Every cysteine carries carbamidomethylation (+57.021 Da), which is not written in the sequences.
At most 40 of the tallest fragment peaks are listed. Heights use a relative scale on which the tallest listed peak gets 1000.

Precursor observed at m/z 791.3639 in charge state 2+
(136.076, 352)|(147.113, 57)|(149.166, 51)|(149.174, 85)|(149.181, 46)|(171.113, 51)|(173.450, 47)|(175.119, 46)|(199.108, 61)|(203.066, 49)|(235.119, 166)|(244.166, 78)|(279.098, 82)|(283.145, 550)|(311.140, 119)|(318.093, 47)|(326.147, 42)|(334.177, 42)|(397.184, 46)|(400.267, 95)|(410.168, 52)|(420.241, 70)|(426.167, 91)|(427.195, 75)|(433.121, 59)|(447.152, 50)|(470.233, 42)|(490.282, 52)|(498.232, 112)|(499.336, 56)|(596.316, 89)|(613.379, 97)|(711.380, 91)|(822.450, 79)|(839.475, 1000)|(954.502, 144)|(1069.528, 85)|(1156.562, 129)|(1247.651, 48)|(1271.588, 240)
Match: FYDSDDPENVRPK
Assignment confidence: firm
Modified residues: none | Calculated mass: 1580.7107 Da | Precursor mass error: +1.6 ppm | Matched intensity: 75% | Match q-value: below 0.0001 | Protein match: TonB-dependent receptor (HMPREF0397_1561, D5REC6) | Residues: 585-597 | Species: Fusobacterium nucleatum | Residues whose order the peaks leave open: F1-Y2, P7-E8
Peak annotations: y1 147.11 | y2 244.17 | y3 400.27 | y4 499.34 | y5 613.38 | y7 839.48 | y7²⁺ 420.24 | y8 954.50 | y9 1069.53 | y10 1156.56 | y11 1271.59 | b2 311.14 | b3 426.17 | y7-NH3 822.45 | a2 283.15 | internal DS 203.07 | internal YD 279.10 | internal DSD 318.09 | internal DSDD 433.12 | internal PENVR 596.32 | Y immonium 136.08

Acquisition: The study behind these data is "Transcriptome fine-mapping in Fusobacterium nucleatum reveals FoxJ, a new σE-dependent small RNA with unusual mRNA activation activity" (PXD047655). Species: Fusobacterium nucleatum subsp. nucleatum ATCC 23726. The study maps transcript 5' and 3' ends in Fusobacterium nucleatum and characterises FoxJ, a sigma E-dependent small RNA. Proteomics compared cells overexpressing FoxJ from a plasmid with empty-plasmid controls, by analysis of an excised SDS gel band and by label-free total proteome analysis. Conditions of this sample: strain: ATCC 23726; material: cells; genome: NZ_CP028109.1. Protease used: trypsin. Which instrument and fragmentation? Orbitrap Fusion and HCD.